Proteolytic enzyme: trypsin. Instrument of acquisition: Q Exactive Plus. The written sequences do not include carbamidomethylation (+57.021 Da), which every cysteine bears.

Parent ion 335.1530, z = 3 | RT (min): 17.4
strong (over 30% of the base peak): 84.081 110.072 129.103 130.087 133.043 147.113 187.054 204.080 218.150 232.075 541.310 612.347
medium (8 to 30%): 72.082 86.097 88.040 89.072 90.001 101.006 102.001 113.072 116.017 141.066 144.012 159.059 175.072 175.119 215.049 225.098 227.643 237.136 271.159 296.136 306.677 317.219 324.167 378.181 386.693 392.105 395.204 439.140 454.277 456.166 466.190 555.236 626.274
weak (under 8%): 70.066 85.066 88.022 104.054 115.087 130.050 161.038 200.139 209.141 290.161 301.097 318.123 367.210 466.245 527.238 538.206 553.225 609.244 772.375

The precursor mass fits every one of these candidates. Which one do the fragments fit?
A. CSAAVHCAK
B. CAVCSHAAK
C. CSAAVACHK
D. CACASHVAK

Option D.

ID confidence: 0.99
Peak identities: V immonium (72.082) | K-17 immonium (84.081) | H immonium (110.072) | y(1)-18 (129.103) | y(1)-17 (130.087) | a(1) (133.043) | y(1) (147.113) | y(2)-18 (200.139) | a(2) (204.080) | int HV-28 (209.141) | y(2) (218.150) | int SH (225.098) | y(4)^2 (227.643) | b(2) (232.075) | int HV (237.136) | y(5)^2 (271.159) | int ASH (296.136) | y(6)^2 (306.677) | y(3) (317.219) | int SHV (324.167) | y(7)-17^2 (378.181) | y(7)^2 (386.693) | b(3) (392.105) | int ASHV (395.204) | y(4) (454.277) | int CASH (456.166) | y(5) (541.310) | y(6) (612.347) | y(7) (772.375)